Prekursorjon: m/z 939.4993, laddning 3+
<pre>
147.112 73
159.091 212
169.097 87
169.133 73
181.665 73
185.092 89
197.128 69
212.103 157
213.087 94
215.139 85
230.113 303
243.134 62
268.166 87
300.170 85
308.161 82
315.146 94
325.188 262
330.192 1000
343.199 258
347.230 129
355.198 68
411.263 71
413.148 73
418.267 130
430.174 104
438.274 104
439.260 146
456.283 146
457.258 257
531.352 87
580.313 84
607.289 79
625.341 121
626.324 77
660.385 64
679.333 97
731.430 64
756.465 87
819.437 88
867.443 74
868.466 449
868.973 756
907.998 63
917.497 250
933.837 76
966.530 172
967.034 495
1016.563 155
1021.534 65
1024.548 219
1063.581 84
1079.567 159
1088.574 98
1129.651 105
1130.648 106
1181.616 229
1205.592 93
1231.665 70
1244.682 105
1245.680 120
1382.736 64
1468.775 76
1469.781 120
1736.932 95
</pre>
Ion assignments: y1 = 147.112; immonium W = 159.091; int. PA = 169.097; int. PV-CO = 169.133; int. PV = 197.128; b2-H2O = 212.103; b2-NH3 = 213.087; int. TL = 215.139; b2 = 230.113; int. EI = 243.134; int. VPA = 268.166; int. LW = 300.170; int. WQ = 315.146; b3-H2O = 325.188; b3 = 343.199; y3 = 347.230; int. PAVS = 355.198; y4 = 418.267; int. WQD = 430.174; b4-H2O = 438.274; b4-NH3 = 439.260; b4 = 456.283; y5 = 531.352; int. PAVSHD = 607.289; b5-NH3 = 625.341; y7 = 731.430; b7-H2O = 867.443; y17++ = 868.466; y17++ 13C = 868.973; y9 = 917.497; y19++ = 966.530; y10 = 1016.563; y21-NH3++ = 1079.567; y11 = 1129.651; y11 13C = 1130.648; y12 = 1244.682; y12 13C = 1245.680; y14 = 1468.775; y14 13C = 1469.781
Likeliest peptide: QTLLWQDPVPAVSHDLVGEAEIASLK
Estimated probability: 99%
Other possibilities: n/a
Modifications: none
Elemental formula: C127H202N32O40
Monoisotopic mass: 2815.4756 Da
Precursor error: +0.2 ppm
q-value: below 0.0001
Source protein: Catalase-peroxidase (katG, P9WIE5)
Position in protein: 434-459
Organism: Mycobacterium tuberculosis
Precursor neutral mass: 2815.476 Da
Residues the ladder does not order: Q1-T2, W5-D7, P8-V9, P10-V12, S13-H14, G18-E19, A20-E21, S24-L25

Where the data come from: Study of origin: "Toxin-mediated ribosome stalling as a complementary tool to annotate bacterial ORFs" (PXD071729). Biological source: Mycobacterium tuberculosis H37Rv. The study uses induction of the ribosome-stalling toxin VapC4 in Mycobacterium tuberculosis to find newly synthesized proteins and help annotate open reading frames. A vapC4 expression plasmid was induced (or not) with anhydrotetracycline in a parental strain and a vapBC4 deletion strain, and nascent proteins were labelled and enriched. Peptides were produced with trypsin as the protease. Which instrument? Orbitrap Eclipse.